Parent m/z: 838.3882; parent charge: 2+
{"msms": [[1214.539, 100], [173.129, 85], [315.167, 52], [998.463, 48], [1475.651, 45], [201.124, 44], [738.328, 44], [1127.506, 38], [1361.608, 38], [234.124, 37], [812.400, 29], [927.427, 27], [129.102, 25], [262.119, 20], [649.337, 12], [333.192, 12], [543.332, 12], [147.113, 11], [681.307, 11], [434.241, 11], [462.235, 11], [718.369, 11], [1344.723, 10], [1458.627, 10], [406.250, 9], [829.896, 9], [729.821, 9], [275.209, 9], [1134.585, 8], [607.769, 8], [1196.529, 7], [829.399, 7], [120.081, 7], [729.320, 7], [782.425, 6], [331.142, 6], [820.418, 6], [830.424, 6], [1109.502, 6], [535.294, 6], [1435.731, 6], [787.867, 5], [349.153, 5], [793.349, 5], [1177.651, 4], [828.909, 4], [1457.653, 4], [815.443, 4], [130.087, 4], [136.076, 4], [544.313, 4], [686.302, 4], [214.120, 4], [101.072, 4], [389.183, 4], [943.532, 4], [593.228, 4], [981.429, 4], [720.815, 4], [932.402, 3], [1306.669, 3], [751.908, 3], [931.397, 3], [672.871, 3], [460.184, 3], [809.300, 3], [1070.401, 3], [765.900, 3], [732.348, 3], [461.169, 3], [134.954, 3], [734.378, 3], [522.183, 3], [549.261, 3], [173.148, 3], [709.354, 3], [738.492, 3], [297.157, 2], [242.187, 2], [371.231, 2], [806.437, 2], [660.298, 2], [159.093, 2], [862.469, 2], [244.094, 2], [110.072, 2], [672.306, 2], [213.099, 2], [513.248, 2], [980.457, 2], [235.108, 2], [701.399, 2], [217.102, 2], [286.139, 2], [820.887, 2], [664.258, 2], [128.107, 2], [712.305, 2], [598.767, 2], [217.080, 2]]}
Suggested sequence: TVNFSEADYNEMKK (very high, 99%)
Mods: none
Elemental formula: C72H110N18O26S
Calculated mass: 1674.7559 Da
Mass error: +3.5 ppm
Cleavages seen: 13 of 13
Protein: Elongation factor 1-alpha (tuf, Q6LXI1)
Location: 153-166
Peptide ends: one end was not made by the enzyme
Peak annotations: 120.081 (imm F), 129.102 (y1-H2O), 130.087 (y1-NH3), 136.076 (imm Y), 147.113 (y1), 173.129 (a2), 201.124 (b2), 214.120 (int(VN)), 234.124 (int(NF-CO)), 235.108 (int(FS)), 244.094 (int(NE)), 262.119 (int(NF)), 275.209 (y2), 297.157 (b3-H2O), 315.167 (b3), 331.142 (int(NFS-H2O)), 349.153 (int(NFS)), 389.183 (int(EMK)), 406.250 (y3), 434.241 (a4), 462.235 (b4), 522.183 (int(DYNE)), 535.294 (y4), 598.767 (y10-H2O^2+), 607.769 (y10^2+), 649.337 (y5), 660.298 (b6-H2O), 672.306 (y11-H2O^2+), 681.307 (y11^2+), 729.320 (y12-H2O^2+), 729.821 (y12-NH3^2+), 738.328 (y12^2+), 787.867 (y13^2+), 812.400 (y6), 927.427 (y7), 980.457 (y8-H2O), 981.429 (y8-NH3), 998.463 (y8), 1109.502 (y9-H2O), 1127.506 (y9), 1196.529 (y10-H2O), 1214.539 (y10), 1361.608 (y11), 1457.653 (y12-H2O), 1458.627 (y12-NH3), 1475.651 (y12)

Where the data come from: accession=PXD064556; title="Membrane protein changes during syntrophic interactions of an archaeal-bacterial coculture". Species in the dataset: Nitratidesulfovibrio vulgaris str. Hildenborough and Methanococcus maripaludis S2. The sample: treatment: monoculture; material: whole cells; medium: CCMA medium, anaerobic, 37 °C; time: stationary phase. Digest: trypsin. Fragmentation by HCD; spectra measured on Orbitrap Exploris 480.